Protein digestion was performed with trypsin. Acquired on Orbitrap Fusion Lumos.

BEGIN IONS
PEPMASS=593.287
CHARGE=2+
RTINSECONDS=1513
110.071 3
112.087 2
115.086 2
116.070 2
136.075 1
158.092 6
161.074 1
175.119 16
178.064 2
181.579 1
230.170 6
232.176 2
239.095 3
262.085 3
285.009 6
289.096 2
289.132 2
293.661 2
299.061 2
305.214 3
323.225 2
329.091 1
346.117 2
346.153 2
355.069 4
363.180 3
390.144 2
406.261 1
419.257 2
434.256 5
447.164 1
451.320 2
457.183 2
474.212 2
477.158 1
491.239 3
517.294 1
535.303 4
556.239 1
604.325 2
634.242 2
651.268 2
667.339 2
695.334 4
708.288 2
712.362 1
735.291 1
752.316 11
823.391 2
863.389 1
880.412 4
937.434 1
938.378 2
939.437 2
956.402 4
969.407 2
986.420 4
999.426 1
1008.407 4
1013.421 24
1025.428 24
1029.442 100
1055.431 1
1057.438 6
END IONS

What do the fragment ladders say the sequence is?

Precursor neutral mass is 1184.559 Da (m/z 593.287, charge state 2+).

The y ions, taken from the C-terminus, build up from water plus a proton (19.018):
y1 175.119: +156.101 = R
y3 363.180: +188.061 = a gap that fits G + M, or S + T (order open)
y4 491.239: +128.059 = Q
y5 651.268: +160.029 = C(+57.02)
y6 752.316: +101.048 = T
Intact peptide (MH+) less the final y ion: 433.25 = E with the terminal +304.21

b fragments, read from the N-terminus, starting with one proton (1.007):
b1 434.256: +433.249 = E with the terminal +304.21
b2 535.303: +101.047 = T
b3 695.334: +160.031 = C(+57.02)
b4 823.391: +128.057 = Q
b5 880.412: +57.021 = G
Step from the last b ion to MH+ less water: 287.14 = a gap that fits M + R, or T + W (order open)

From b 880.412, y 175.119 and the neutral mass: 131.04 = M

It matches [+304.2071]-ETC[+57.0215]QGMR, which is 1184.560 Da by calculation.

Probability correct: 0.99
Explained peaks: 175.119 -> y1, 363.180 -> y3, 491.239 -> y4, 651.268 -> y5, 752.316 -> y6, 434.256 -> b1, 535.303 -> b2, 695.334 -> b3, 823.391 -> b4, 880.412 -> b5, 158.092 -> y1-NH3, 289.132 -> y2-NH3, 346.153 -> y3-NH3, 474.212 -> y4-NH3, 634.242 -> y5-NH3, 735.291 -> y6-NH3, 517.294 -> b2-H2O, 863.389 -> b5-NH3, 406.261 -> a1, 667.339 -> a3, 346.117 -> int(C[+57.0215]QG), 390.144 -> int(TC[+57.0215]Q), 447.164 -> int(TC[+57.0215]QG), 477.158 -> int(C[+57.0215]QGM), 112.087 -> immonium R-NH3, 305.214 -> whole tag